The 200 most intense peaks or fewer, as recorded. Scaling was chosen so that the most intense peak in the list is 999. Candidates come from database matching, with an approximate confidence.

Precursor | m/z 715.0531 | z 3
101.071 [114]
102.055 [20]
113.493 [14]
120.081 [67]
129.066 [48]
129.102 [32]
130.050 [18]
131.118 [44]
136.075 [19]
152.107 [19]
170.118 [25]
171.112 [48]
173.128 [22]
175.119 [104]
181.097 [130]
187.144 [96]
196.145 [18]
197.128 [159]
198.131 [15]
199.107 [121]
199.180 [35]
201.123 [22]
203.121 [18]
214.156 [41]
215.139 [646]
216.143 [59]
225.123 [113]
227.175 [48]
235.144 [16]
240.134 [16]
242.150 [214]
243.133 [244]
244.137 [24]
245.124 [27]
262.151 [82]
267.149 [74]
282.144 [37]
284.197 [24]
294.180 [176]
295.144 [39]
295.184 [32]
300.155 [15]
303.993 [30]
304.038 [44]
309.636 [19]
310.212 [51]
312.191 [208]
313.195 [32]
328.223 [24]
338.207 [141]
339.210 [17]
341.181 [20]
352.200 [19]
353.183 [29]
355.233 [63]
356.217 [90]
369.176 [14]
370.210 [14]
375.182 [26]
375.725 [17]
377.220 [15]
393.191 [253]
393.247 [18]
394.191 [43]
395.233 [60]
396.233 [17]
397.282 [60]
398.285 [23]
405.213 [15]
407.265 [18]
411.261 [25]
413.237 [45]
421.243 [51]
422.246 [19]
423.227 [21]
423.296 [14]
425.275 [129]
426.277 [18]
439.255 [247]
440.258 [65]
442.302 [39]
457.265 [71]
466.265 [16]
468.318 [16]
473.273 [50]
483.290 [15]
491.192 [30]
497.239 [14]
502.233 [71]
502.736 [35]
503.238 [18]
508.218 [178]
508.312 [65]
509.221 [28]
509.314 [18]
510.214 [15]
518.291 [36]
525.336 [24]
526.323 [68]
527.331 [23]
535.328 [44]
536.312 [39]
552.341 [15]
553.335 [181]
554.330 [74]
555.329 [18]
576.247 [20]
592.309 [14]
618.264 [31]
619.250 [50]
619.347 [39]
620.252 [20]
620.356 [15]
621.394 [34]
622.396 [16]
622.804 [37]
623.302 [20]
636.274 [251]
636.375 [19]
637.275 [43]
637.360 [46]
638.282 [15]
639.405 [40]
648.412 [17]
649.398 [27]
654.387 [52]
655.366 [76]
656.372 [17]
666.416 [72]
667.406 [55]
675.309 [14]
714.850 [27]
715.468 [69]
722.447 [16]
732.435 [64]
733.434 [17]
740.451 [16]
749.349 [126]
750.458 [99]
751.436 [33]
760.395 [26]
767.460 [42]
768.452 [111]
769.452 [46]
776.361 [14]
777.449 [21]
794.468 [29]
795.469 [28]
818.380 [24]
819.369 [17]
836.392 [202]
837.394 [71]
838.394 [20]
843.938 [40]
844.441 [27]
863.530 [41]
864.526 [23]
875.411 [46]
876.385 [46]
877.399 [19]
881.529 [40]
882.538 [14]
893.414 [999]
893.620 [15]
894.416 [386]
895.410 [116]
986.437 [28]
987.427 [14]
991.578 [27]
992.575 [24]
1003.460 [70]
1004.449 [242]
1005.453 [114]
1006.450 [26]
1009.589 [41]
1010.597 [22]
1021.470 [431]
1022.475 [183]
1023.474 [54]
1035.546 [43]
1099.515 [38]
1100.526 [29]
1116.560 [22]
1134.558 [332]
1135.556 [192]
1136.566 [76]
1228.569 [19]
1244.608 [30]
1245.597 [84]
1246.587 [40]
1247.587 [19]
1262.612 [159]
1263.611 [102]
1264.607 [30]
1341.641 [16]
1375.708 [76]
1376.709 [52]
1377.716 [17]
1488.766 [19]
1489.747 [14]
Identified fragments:
immonium Q	101.071
a1	102.055
internal TP-CO	171.112
internal SL-CO	173.128
y1	175.119
internal TP-H2O	181.097
internal TP	199.107
internal IL-CO	199.180
internal SL	201.123
internal LQ-CO	214.156
a2	215.139
a2 iso1	216.143
b2-H2O	225.123
internal IL	227.175
internal LQ	242.150
b2	243.133
b2 iso1	244.137
y2-NH3	245.124
y2	262.151
internal TPT-H2O	282.144
internal LTP-H2O	294.180
internal LTP-H2O iso1	295.184
internal TPT	300.155
y5-H2O²⁺	309.636
internal LTP	312.191
internal LTP iso1	313.195
a3	328.223
b3-H2O	338.207
b3-H2O iso1	339.210
internal LLQ	355.233
b3	356.217
internal QLQ	370.210
y6²⁺	375.182
y3	393.191
y3 iso1	394.191
internal LTPT	413.237
internal ILTP	425.275
internal ILTP iso1	426.277
b4-H2O	439.255
b4-H2O iso1	440.258
b4	457.265
internal LLQL	468.318
internal LQLQ	483.290
y4-NH3	491.192
y9-H2O²⁺	502.233
y9-H2O²⁺ iso1	502.736
y9-H2O²⁺ iso2	503.238
y4	508.218
y4 iso1	509.221
b5-H2O	536.312
internal PTLLQ	553.335
y5-H2O	618.264
y5-NH3	619.250
y5-NH3 iso1	620.252
y11-H2O²⁺	622.804
y11-H2O²⁺ iso1	623.302
y5	636.274
y5 iso1	637.275
b6-H2O	637.360
y5 iso2	638.282
b6	655.366
b6 iso1	656.372
internal PTLLQL	666.416
a7	740.451
y6	749.349
b7	768.452
b7 iso1	769.452
y7-H2O	818.380
y7-NH3	819.369
y7	836.392
y7 iso1	837.394
y7 iso2	838.394
y15²⁺	843.938
y15²⁺ iso1	844.441
b8-H2O	863.530
b8-H2O iso1	864.526
y8-H2O	875.411
y8-NH3	876.385
b8	881.529
b8 iso1	882.538
y8	893.414
y8 iso1	894.416
b9-H2O	991.578
b9-H2O iso1	992.575
y9-H2O	1003.460
y9-NH3	1004.449
y9-NH3 iso1	1005.453
y9-NH3 iso2	1006.450
b9	1009.589
b9 iso1	1010.597
y9	1021.470
y9 iso1	1022.475
y9 iso2	1023.474
y10	1134.558
y10 iso1	1135.556
y10 iso2	1136.566
y11-H2O	1244.608
y11-NH3	1245.597
y11	1262.612
y11 iso1	1263.611
y11 iso2	1264.607
y12	1375.708
y12 iso1	1376.709
y12 iso2	1377.716
y13	1488.766
Proposed peptides:
  EILTPTLLQLQGSLQDMSR, 99%
Modifications: none; Calculated mass: 2142.1355 Da; Matched intensity: 76%; Bond coverage: 16 of 18; From protein: ABC transporter substrate binding protein (HCBAA847_2357, A0AAI8ML67); Position in protein: 206-224

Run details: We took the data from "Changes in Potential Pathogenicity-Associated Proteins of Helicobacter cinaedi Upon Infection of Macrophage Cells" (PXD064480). The sample under study is from Helicobacter cinaedi CCUG 18818 = ATCC BAA-847. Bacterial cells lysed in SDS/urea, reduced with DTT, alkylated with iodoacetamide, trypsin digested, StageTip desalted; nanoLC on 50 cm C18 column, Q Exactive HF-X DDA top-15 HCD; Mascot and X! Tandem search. The sample: strain: ATCC BAA-847. Peptides were produced with trypsin as the protease.